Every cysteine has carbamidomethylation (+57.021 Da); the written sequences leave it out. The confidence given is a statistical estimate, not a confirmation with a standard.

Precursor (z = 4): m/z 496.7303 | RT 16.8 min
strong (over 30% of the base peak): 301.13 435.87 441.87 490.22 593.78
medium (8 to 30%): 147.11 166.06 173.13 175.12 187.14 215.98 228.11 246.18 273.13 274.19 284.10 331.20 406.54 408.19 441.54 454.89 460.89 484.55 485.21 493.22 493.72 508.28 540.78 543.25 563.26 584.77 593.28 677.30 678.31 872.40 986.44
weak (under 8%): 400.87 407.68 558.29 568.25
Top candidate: HEEQSNEDTRVAEQPSK - 60%; alternatively other - 40%
Precursor neutral mass: 1982.892 Da
Peak assignments: 147.11: y1 +K, 331.20: y3 +PS, 508.28: y9^2

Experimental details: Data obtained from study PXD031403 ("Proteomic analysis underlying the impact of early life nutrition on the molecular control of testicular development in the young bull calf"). organism=Bos taurus. Conditions of this sample: material: testes parenchyma. Protein cleavage by trypsin. The mass spectrometer used was Q Exactive, with HCD as the fragmentation method.